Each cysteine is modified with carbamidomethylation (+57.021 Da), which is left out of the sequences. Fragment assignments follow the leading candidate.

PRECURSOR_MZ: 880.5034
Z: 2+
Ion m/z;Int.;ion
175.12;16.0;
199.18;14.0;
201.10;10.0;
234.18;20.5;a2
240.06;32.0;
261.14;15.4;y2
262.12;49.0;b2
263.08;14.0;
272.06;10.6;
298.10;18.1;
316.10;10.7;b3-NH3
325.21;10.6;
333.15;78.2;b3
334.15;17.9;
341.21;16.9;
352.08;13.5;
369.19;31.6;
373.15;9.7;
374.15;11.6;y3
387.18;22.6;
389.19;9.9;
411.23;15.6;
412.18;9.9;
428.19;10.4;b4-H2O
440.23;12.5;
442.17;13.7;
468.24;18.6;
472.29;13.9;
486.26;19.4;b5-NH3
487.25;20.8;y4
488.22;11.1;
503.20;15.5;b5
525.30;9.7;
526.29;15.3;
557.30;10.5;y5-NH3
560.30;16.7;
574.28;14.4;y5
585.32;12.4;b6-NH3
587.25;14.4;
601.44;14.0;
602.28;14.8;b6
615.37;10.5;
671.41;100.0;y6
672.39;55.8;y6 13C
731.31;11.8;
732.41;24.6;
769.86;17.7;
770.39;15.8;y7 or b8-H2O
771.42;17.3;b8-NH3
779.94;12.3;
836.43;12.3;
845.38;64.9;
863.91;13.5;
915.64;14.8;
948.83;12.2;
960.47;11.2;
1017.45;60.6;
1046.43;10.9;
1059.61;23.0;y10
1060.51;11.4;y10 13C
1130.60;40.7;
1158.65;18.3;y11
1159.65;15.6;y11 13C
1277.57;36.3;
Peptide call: NFALGVVSTTVPSLLNK (confidence 0.99)
PTMs: none | Molecular formula: C80H134N20O24 | Theoretical neutral mass: 1758.9880 Da | Error: +2.4 ppm | Cleavages seen: 10 of 16 | Source protein: Monooxygenase, FAD-binding (Tery_2172, Q113C0) | Residues: 382-398 | Taxon: Trichodesmium erythraeum | Precursor neutral mass: 1758.992 Da | Order not fixed by the main ion series: N1-F2, L4-G5, S8-V11, N16-K17

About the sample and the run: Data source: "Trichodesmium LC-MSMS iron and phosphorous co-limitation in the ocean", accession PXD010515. Organism(s): Trichodesmium erythraeum IMS101. Recorded for this sample: strain: IMS101. Protease: trypsin. Data were collected on Orbitrap Fusion. Expect fragment mass errors of up to 0.5 m/z.